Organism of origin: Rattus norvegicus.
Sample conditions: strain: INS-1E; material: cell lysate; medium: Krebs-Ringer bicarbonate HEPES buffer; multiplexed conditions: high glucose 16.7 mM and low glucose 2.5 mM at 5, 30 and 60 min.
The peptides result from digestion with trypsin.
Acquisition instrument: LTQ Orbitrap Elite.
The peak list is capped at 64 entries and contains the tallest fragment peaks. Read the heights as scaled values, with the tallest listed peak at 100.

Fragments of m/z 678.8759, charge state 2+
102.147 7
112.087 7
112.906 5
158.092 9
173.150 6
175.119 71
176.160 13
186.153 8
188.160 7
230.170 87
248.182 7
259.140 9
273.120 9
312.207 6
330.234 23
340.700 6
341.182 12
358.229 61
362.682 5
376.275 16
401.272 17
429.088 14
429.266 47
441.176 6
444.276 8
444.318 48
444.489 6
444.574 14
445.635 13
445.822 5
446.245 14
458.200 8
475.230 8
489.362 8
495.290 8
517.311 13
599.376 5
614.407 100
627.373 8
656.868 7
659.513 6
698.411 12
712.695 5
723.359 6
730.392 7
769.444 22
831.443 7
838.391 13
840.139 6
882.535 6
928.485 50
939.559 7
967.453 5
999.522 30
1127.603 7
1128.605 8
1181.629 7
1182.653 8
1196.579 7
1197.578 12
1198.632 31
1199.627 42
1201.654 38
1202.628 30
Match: [TMT6plex]-QAPTAALGQDR
Confidence: confident
Mods: a TMT 6/10/11-plex tag on the N-terminus
Molecular formula: C54[13C]4H98N17[15N]O19
Monoisotopic mass: 1355.7360 Da
Share of listed intensity explained: 46%
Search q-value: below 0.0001
Source protein: Emerin (Emd, Q63190)
Residues: 213-223
Order not shown by the fragments: Q9-D10
Matched peaks: 230.17: intact tag, 175.12: y1, 358.23: b1, 928.49: y9, 429.27: b2, 999.52: y10, 330.23: a1, 769.44: b6, 401.27: a2, 698.41: b5, 158.09: y1-17, 273.12: y2-17, 627.37: b4, 1182.65: b10, 475.23: y4, 458.20: y4-17, 831.44: y8, 112.09: immonium R-17, 939.56: b8, 730.39: y7, 882.54: b7, 599.38: a4